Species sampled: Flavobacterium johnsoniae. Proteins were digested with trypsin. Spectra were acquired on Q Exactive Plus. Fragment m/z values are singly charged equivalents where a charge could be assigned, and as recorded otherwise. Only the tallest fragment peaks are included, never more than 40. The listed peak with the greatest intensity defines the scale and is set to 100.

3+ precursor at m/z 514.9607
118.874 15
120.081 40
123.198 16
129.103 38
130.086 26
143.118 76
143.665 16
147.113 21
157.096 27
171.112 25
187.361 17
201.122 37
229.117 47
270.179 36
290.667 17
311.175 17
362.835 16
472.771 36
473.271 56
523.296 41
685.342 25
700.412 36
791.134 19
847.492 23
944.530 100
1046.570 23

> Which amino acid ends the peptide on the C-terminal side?
K (lysine).

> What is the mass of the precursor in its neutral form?
Take the m/z, subtract 1.00728, multiply what remains by 3, and you get 1541.860 Da.

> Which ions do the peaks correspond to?
y1 +K at 147.113, y6 at 700.412, y7 +F at 847.492, y8 +P at 944.530, y8^2+ at 472.771, y9^2+ +T at 523.296, b2 +VG at 157.096, b3 +L at 270.179, y1-NH3 at 130.086, a2 at 129.103, GL-CO internal at 143.118, GL internal at 171.112, VE-CO internal at 201.122, VE internal at 229.117, PFGFHV internal at 685.342, Imm-F at 120.081

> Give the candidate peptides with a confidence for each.
VGLVETPFGFHVIK (99%)

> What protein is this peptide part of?
Periplasmic chaperone PpiD (SAMN05444388_101527, A0A1M6QR55), residues 431 to 444.

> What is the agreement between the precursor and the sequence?
By calculation the m/z is 514.9608, which means an error of -0.2 ppm.

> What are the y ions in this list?
y1, y6, y7, y8 and y9.

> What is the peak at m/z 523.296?
Identity of m/z 523.296: y9^2+ - the last 9 residues (TPFGFHVIK), charge 2+.